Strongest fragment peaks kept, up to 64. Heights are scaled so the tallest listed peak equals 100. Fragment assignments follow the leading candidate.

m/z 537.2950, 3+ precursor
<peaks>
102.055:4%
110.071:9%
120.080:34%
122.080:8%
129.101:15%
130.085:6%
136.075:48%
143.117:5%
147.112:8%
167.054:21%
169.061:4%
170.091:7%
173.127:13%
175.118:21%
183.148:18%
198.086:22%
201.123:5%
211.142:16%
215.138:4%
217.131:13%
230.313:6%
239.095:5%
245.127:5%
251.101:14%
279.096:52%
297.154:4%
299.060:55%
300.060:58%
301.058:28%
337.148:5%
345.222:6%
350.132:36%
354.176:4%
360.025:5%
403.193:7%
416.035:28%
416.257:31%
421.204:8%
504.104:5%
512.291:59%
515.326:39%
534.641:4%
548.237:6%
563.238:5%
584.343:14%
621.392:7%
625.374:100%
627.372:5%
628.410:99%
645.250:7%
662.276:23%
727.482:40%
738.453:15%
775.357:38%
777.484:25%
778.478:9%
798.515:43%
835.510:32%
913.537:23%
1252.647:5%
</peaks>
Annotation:
175.118 → y(1)
512.291 → y(4)
625.374 → y(5)
738.453 → y(6)
835.510 → y(7)
1252.647 → y(11)
211.142 → b(2)
775.357 → b(7)
183.148 → a(2)
662.276 → PFSSEN internal
102.055 → imm. E
110.071 → imm. H
120.080 → imm. F
Match: IPFSSENPLISHIR
Match confidence: 99%
Modified residues: none
Molecular formula: C73H116N20O21
Theoretical neutral mass: 1608.8624 Da
Precursor mass error: +0.5 ppm
Cleavages seen: 7 of 13
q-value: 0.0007
Residues the ladder does not order: I1-P2, S4-N7, S11-I13

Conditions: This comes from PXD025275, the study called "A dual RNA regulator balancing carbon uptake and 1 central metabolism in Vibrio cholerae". Derived from Vibrio cholerae O1 biovar El Tor str. N16961. The sample: material: cell lysate immunoprecipitate; genotype: wild type with empty vector control; treatment: anti-FLAG pull-down; medium: LB; time: mid-log phase. Proteins were proteolysed with trypsin. Measured on Q Exactive Plus (HCD).